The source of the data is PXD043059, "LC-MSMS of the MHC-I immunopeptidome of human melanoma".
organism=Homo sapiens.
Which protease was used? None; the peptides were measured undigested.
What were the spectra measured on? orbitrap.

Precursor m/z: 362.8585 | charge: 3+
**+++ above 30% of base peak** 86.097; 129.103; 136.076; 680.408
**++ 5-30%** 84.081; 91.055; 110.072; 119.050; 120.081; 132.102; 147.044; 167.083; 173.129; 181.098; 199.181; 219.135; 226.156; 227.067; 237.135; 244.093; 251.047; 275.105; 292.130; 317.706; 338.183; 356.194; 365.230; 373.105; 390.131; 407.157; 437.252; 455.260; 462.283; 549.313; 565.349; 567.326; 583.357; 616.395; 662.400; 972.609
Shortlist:
- YQDPKVHSI | 99%
Error: +2.9 ppm; Bond coverage: 7 of 8; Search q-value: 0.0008; Taxon: Homo sapiens; Precursor neutral mass: 1085.554 Da; Residues the ladder does not order: Y1-Q2
Peak labels:
* 136.076 = imm Y
* 86.097 = imm L/I
* 680.408 = y6
* 662.400 = y6-H2O
* 84.081 = imm K-NH3
* 549.313 = internal PKVHS
* 244.093 = internal QD
* 407.157 = b3
* 292.130 = b2
* 583.357 = y5
* 110.072 = imm H
* 219.135 = y2
* 237.135 = internal VH
* 356.194 = y3
* 390.131 = b3-NH3
* 132.102 = y1
* 338.183 = y3-H2O
* 275.105 = b2-NH3
* 226.156 = internal PK
* 565.349 = y5-H2O
* 365.230 = internal KVH
* 455.260 = y4
* 437.252 = y4-H2O
* 462.283 = internal PKVH